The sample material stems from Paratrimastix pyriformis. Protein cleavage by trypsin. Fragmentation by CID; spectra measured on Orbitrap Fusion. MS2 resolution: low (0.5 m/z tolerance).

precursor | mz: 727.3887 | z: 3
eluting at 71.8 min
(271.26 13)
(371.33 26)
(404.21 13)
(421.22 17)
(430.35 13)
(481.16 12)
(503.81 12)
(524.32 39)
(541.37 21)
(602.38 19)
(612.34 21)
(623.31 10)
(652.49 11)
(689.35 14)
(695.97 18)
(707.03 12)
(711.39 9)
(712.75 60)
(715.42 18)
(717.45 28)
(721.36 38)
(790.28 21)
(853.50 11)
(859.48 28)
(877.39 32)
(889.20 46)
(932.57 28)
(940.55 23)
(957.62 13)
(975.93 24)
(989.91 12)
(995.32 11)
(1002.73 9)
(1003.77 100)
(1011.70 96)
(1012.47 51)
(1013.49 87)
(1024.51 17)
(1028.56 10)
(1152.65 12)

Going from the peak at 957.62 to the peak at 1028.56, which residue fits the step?
For a gap of 70.94, the match is alanine (A), with residue mass 71.04.

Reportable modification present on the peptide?
Yes, report a TMT 6/10/11-plex tag on the N-terminus.

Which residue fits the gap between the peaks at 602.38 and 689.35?
Gap of 86.97 observed, consistent with residue mass 87.03 for serine (S).

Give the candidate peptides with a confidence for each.
- [+229.1629]-SSPTSTSFQASETVPLRR (99%)

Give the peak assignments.
541.37: y4
271.26: y4 2+
371.33: y6 2+
957.62: y8
1028.56: y9
652.49: y11 2+
695.97: y12 2+
889.20: y16 2+
932.57: y17 2+
404.21: b2
602.38: b4
689.35: b5
877.39: b7
1024.51: b8
1152.65: b9
612.34: b10 2+
1003.77: b17 2+
524.32: y4-NH3
623.31: y5-NH3
853.50: y7-NH3
940.55: y8-NH3
859.48: b7-H2O
711.39: b12-H2O 2+
790.28: b6 or y14 2+
721.36: p-H2O 3+

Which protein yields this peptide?
GPR1/FUN34/yaaH family protein (PAPYR_6476, A0ABQ8UF80), residues 227 to 244.